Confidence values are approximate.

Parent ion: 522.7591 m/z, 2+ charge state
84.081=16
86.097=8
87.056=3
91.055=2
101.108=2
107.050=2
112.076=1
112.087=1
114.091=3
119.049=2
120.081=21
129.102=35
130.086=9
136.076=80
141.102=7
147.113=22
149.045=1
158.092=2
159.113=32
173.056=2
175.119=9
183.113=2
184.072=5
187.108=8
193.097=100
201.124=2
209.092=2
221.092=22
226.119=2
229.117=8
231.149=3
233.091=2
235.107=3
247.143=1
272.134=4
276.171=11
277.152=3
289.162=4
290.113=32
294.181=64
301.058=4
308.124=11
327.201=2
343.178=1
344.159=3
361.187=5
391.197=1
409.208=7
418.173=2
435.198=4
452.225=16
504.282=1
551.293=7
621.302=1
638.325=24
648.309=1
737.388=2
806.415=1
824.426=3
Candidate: GYSVSVYNR, probability 99%
PTMs: none
Monoisotopic mass: 1043.5036 Da
Error: +0.0 ppm
Share of listed intensity explained: 58%
Backbone bonds with an ion: 7 of 8
Protein match: 6-phosphogluconate dehydrogenase, decarboxylating (gnd, A0A0B6AER6)
Position in protein: 26-34
Precursor neutral mass: 1043.504 Da
Stretches of unproven order: G1-Y2
Marked peaks: 87.06 (immonium N); 112.09 (immonium R-NH3); 136.08 (immonium Y); 158.09 (y1-NH3); 159.11 (int SV-CO); 175.12 (y1); 187.11 (int SV); 193.10 (a2); 221.09 (b2); 272.13 (y2-NH3); 289.16 (y2); 290.11 (b3-H2O); 308.12 (b3); 435.20 (y3-NH3); 452.23 (y3); 551.29 (y4); 621.30 (y5-NH3); 638.33 (y5); 737.39 (y6); 806.42 (y7-H2O); 824.43 (y7)

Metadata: The sample was taken from Priestia megaterium NBRC 15308 = ATCC 14581. For digestion, trypsin was used. Spectrometer: Q Exactive.